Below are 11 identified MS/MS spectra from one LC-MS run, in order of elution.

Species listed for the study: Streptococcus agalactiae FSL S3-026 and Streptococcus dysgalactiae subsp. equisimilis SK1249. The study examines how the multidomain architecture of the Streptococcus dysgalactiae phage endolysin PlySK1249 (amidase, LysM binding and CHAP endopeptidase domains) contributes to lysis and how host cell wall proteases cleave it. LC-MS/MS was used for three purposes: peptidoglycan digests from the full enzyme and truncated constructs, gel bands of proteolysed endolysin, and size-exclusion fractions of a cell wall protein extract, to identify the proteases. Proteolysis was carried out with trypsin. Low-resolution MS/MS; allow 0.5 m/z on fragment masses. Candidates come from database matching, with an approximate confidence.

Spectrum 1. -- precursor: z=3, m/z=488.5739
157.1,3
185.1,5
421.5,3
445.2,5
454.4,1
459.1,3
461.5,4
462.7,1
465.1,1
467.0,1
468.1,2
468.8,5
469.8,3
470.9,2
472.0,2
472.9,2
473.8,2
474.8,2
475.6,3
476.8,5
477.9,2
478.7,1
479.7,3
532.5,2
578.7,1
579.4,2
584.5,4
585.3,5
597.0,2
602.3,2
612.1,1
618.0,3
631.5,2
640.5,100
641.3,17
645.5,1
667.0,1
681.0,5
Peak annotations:
  157.1 a2
  185.1 b2
  474.8 y9(2+)
  585.3 y6-17
  597.0 y11(2+)
  640.5 y12(2+)
Proposed peptide: AISEDAM(+15.99)KPAESAK
Reliability: 90%
Modified residues: oxidation on M7 | Bond coverage: 3 of 13 | Precursor neutral mass: 1462.700 Da | Order not fixed by the main ion series: A1-I2, E4-D5, A6-K14

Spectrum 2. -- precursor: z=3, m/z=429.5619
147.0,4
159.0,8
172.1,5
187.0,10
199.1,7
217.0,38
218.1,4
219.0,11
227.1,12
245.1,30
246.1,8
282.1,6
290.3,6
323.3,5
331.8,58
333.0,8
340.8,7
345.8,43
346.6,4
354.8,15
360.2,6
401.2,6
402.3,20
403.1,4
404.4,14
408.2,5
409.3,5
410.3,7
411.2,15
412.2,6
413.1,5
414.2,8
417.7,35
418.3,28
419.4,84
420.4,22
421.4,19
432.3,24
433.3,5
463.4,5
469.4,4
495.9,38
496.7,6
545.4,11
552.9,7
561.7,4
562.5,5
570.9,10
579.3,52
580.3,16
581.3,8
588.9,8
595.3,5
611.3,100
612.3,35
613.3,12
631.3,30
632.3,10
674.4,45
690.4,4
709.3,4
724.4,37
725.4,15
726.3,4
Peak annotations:
  147.0 y1
  227.1 b2-17
  290.3 y5(2+)
  345.8 b6-18(2+)
  354.8 b6(2+)
  414.2 y4-18
  419.4 b7-18(2+)
  432.3 y4
  433.3 y4 M+1
  570.9 b10(2+) or y10-18(2+)
  579.3 y5
  580.3 y5 M+1
  595.3 b5
Proposed peptide: KDSYTIM(+15.99)VSVK
Reliability: 95%
Modified residues: oxidation on M7 | Bond coverage: 4 of 10 | Protein match: Glucosaminidase domain-containing protein (lytG, R4Z8D7) | Precursor neutral mass: 1285.664 Da | Order not fixed by the main ion series: K1-T5, V8-V10

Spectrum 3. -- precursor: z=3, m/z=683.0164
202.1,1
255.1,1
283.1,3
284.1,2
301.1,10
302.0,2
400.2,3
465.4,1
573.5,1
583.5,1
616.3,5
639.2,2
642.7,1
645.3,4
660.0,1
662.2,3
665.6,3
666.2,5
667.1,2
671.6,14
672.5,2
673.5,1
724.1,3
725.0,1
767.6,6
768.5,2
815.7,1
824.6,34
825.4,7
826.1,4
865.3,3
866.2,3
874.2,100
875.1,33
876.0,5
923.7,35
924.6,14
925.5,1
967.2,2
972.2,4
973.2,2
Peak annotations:
  283.1 b3-18
  301.1 b3
  400.2 b4
  616.3 y18(3+)
  645.3 y19(3+)
  724.1 y14(2+)
  767.6 y15(2+)
  824.6 y16(2+)
  874.2 y17(2+)
  923.7 y18(2+)
Proposed peptide: NSVVNSDSVTDGVNVEVGKK
Reliability: 90%
Modified residues: none | Bond coverage: 6 of 19 | Precursor neutral mass: 2046.027 Da | Order not fixed by the main ion series: D7-K20

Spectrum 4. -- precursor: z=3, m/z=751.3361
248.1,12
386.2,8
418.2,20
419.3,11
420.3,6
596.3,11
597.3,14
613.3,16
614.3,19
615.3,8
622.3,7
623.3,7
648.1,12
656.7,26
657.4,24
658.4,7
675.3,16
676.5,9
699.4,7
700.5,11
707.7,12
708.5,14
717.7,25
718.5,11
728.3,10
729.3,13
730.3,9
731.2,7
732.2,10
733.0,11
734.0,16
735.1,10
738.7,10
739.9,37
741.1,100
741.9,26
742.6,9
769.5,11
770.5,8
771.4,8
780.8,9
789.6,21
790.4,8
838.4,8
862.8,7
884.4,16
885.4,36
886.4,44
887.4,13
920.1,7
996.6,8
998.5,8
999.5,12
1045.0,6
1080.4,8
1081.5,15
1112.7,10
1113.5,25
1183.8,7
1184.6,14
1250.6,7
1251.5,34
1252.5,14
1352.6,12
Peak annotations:
  386.2 a4
  418.2 y4
  675.3 b6
  707.7 y13(2+)
  789.6 y14(2+)
  838.4 b7
  862.8 y15(2+)
  920.1 y16(2+)
  996.6 y9
  1352.6 b12-18
Proposed peptide: ADNINFYTTESNDGYEGTLK
Reliability: 90%
Modified residues: none | Bond coverage: 6 of 19 | Precursor neutral mass: 2250.986 Da | Order not fixed by the main ion series: A1-I4, T8-S11, N12-E16, G17-K20

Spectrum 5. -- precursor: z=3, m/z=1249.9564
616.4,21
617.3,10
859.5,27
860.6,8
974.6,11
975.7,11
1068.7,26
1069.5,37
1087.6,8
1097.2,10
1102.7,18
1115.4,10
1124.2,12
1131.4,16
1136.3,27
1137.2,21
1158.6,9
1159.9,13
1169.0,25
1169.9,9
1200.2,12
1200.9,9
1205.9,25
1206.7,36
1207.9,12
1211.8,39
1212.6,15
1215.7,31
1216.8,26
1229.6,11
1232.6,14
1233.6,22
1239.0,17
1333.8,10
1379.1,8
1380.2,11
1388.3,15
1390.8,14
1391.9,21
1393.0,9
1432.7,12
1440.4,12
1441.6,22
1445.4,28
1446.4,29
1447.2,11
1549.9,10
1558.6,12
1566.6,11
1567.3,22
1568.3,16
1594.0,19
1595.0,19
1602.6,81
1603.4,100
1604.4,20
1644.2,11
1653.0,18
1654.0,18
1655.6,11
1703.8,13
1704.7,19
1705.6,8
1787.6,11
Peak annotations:
  616.4 y5
  617.3 y5 M+1
  859.5 y7
  860.6 y7 M+1
  974.6 y8
  1068.7 y28(3+)
  1087.6 y9
  1115.4 y19(2+)
  1136.3 y30(3+)
  1158.6 y20(2+) or b21-18(2+)
  1206.7 y21-18(2+)
  1211.8 y32(3+)
  1215.7 y10
  1216.8 y10 M+1
  1333.8 y23(2+)
  1390.8 y24(2+)
  1432.7 b13
  1440.4 y25(2+)
  1445.4 b26(2+)
  1602.6 y28(2+)
  1653.0 y29(2+)
  1703.8 y30(2+)
  1787.6 b32(2+)
Proposed peptide: DQVTTPQVVNHVNSNNQAQQMAQKLDQDSIQLR
Reliability: 90%
Modified residues: none | Bond coverage: 15 of 32 | Precursor neutral mass: 3746.847 Da | Order not fixed by the main ion series: Q2-V3, P6-V8, H11-N13, N15-Q23, Q27-D28, S29-L32

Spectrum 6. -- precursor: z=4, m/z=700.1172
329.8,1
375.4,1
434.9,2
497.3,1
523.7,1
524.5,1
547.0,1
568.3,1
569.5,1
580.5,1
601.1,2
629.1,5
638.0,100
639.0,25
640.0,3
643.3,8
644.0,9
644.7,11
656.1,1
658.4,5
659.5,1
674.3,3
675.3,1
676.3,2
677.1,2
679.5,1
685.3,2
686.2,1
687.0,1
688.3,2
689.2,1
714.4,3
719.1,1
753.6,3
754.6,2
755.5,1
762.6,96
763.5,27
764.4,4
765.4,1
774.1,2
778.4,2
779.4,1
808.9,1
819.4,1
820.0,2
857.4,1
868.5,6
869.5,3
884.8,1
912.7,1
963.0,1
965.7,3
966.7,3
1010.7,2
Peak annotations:
  434.9 y8(2+)
  629.1 b12-18(2+)
  638.0 b12(2+)
  644.0 b17(3+)
  658.4 y6
  659.5 y6 M+1
  674.3 y18(3+)
  762.6 y13(2+)
  778.4 b7
  779.4 b7 M+1
  868.5 y8
  869.5 y8 M+1
  965.7 b17(2+)
Proposed peptide: IDLHSIVPVGKDPHEYEPLPADVEK
Reliability: 99%
Modified residues: none | Bond coverage: 4 of 24 | Precursor neutral mass: 2796.440 Da | Order not fixed by the main ion series: I1-V7, P8-D12, P13-E17, P18-L19, P20-K25

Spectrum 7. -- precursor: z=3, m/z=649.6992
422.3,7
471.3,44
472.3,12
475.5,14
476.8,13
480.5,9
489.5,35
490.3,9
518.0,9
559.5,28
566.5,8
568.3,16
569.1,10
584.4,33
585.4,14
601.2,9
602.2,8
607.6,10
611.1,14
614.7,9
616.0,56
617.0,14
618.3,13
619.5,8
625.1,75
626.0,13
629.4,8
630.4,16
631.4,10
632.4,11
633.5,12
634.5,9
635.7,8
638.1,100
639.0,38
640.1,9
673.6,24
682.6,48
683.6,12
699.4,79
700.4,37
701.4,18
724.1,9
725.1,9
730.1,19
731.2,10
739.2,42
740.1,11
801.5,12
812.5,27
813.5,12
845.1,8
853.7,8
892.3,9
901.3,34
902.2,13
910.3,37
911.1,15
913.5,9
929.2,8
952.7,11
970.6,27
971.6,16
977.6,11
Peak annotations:
  471.3 y4
  472.3 y4 M+1
  489.5 b8(2+)
  518.0 b9(2+)
  566.5 y5-18
  584.4 y5
  585.4 y5 M+1
  616.0 b11-18(2+)
  625.1 b11(2+)
  682.6 b12(2+)
  699.4 y6
  700.4 y6 M+1
  739.2 b13(2+)
  812.5 y7
  813.5 y7 M+1
  853.7 y15(2+)
  901.3 b16(2+)
  910.3 y16(2+)
  913.5 y8
  970.6 y9
  971.6 y9 M+1
  977.6 b8
Proposed peptide: KLDKTDYLGTLDIPNLK
Reliability: 99%
Modified residues: none | Bond coverage: 9 of 16 | Precursor neutral mass: 1946.076 Da | Order not fixed by the main ion series: D3-L8, P14-L16

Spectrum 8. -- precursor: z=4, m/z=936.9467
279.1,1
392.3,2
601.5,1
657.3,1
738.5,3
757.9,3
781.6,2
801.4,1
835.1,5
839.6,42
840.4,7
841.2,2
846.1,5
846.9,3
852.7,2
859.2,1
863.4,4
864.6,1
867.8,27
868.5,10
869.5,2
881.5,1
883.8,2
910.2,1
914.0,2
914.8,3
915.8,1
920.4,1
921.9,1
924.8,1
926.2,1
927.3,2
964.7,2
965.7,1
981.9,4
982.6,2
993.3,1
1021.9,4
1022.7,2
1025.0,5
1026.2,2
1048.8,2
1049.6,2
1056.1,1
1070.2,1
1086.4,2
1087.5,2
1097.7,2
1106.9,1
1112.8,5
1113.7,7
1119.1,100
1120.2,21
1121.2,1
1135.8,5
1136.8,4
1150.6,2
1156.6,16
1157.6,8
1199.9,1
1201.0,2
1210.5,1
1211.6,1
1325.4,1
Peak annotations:
  392.3 b3
  738.5 b12(2+)
  846.1 y25(3+)
  914.0 y18(2+)
  927.3 y27(3+)
  1135.8 y23(2+)
  1156.6 y33(3+) or b33-18(3+)
Proposed peptide: FMLPNAEYMIHQPMGGTGGGTQQSDMAIAAEHLLK
Reliability: 90%
Modified residues: none | Bond coverage: 5 of 34 | Protein match: ATP-dependent Clp protease proteolytic subunit (clpP, Q8E3X0) | Precursor neutral mass: 3743.758 Da | Order not fixed by the main ion series: F1-L3, P4-Y8, M9-I10, H11-Q12, P13-T17, G18-K35

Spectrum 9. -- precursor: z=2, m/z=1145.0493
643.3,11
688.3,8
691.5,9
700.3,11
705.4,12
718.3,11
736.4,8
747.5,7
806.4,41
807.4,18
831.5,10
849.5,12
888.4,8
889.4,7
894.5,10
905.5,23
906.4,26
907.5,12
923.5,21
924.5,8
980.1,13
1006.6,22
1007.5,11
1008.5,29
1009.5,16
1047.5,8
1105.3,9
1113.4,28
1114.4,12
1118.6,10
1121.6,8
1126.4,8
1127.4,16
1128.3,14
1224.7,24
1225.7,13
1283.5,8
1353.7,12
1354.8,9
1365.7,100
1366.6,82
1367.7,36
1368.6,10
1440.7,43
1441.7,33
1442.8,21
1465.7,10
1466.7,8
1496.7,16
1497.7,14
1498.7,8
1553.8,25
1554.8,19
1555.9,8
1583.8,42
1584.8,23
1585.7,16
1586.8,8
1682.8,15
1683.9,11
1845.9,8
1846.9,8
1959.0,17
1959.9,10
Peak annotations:
  691.5 y6
  718.3 b7-18
  736.4 b7
  806.4 y7
  807.4 y7 M+1
  831.5 b8-18
  849.5 b8
  1006.6 y9
  1007.5 y9 M+1
  1047.5 b10-18
  1118.6 b11-18
  1224.7 y11
  1225.7 y11 M+1
  1283.5 b12
  1353.7 y12
  1354.8 y12 M+1
  1440.7 y13
  1441.7 y13 M+1
  1465.7 b14-18
  1466.7 b14-18 M+1
  1553.8 y14
  1554.8 y14 M+1
  1959.0 b18
  1959.9 b18 M+1
Proposed peptide: YGDTLSVISEAM(+15.99)SIDM(+15.99)NVLAK
Reliability: 90%
Modified residues: oxidation on M12 and oxidation on M16 | Bond coverage: 8 of 20 | Precursor neutral mass: 2288.084 Da | Order not fixed by the main ion series: Y1-V7, A11-M12, S13-I14, M16-V18, L19-K21

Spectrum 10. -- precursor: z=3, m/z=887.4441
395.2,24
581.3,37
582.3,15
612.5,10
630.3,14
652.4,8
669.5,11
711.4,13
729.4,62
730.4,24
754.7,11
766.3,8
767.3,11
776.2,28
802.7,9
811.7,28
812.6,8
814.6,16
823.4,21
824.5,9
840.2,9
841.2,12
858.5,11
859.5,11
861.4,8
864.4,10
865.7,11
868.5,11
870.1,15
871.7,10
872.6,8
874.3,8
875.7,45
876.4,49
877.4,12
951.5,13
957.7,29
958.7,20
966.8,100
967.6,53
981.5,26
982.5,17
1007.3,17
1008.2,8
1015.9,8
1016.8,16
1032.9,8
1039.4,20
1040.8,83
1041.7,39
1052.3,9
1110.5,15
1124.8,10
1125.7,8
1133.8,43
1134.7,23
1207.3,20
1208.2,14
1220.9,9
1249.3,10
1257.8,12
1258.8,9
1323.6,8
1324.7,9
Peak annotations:
  395.2 y3
  581.3 y4
  582.3 y4 M+1
  612.5 y11(2+)
  630.3 b6
  652.4 y5
  669.5 y12(2+)
  711.4 b7-18
  729.4 b7
  730.4 b7 M+1
  754.7 y14(2+)
  766.3 y6
  776.2 b14(2+)
  811.7 y15(2+)
  823.4 y7
  824.5 y7 M+1
  858.5 b8-18
  876.4 b8
  877.4 b8 M+1
  966.8 y17(2+)
  981.5 y9
  982.5 y9 M+1
  1015.9 y18(2+)
  1039.4 b9
  1040.8 b20(2+)
  1110.5 y10
  1133.8 b21(2+)
  1207.3 b22(2+)
  1257.8 b23(2+)
  1323.6 b12
Proposed peptide: TTQADLVFYNGINLETGGNAWFTK
Reliability: 99%
Modified residues: none | Bond coverage: 16 of 23 | Precursor neutral mass: 2659.310 Da | Order not fixed by the main ion series: T1-L6, G11-I12, T16-G17

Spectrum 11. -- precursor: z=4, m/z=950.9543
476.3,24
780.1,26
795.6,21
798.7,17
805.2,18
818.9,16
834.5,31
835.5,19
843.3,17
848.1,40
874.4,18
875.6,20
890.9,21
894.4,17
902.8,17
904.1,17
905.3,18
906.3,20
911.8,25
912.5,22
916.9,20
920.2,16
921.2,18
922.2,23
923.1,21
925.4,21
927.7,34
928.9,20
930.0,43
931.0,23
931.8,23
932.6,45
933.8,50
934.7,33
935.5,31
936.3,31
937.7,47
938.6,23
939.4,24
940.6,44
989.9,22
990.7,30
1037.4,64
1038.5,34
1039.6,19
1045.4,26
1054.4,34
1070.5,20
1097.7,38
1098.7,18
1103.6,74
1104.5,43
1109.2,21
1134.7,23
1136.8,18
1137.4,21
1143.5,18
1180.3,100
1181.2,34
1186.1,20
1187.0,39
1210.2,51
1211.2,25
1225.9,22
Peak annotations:
  476.3 y4
  834.5 y8
  835.5 y8 M+1
  848.1 y17(2+) or b16(2+)
  874.4 b8
  905.3 y9
  911.8 y18(2+)
  940.6 b18(2+)
  989.9 b19(2+)
  1037.4 b9
  1038.5 b9 M+1
  1054.4 y21(2+) or b20(2+)
  1097.7 b21(2+)
  1103.6 y22(2+)
  1134.7 b10
  1225.9 b24(2+)
Proposed peptide: AGWNVNMTYPGFDAAVNAVQSGQADALM(+15.99)AGTTVTEAR
Reliability: 90%
Modified residues: oxidation on M28 | Bond coverage: 11 of 36 | Precursor neutral mass: 3799.788 Da | Order not fixed by the main ion series: A1-T8, G11-A15, V16-A18, Q20-S21, G22-A24, D25-M28, G30-V33, T34-R37